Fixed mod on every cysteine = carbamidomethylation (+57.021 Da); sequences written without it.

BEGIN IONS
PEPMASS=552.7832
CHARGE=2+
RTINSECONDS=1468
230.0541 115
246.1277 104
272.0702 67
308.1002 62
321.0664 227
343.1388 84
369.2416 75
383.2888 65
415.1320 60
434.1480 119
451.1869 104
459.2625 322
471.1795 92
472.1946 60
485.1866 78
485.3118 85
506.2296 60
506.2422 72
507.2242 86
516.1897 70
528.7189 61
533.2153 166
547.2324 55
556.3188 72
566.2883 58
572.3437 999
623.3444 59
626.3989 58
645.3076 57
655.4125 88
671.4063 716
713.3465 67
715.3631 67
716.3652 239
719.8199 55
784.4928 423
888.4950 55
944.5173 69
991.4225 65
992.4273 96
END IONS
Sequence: CCLVLGVQR
Match confidence: 99%
Alternative assignments: nothing close
Modified residues: only the fixed ones
Elemental formula: C45H81N15O13S2
Calculated mass: 1103.5580 Da
Mass error: -5.5 ppm
Cleavages seen: 5 of 8
Observed mass: 1103.552 Da
Order taken from the database: G6-R9
Peak identities: y4 (459.2625) | y5 (572.3437) | y6 (671.4063) | y7 (784.4928) | y8 (944.5173) | b2 (321.0664) | b3 (434.1480) | b4 (533.2153)

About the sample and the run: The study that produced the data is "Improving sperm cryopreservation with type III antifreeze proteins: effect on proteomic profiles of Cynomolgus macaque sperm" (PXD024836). Sample details: organism: Macaca fascicularis; material: sperm. Digestion of the proteins employed trypsin. MS instrument: timsTOF Pro.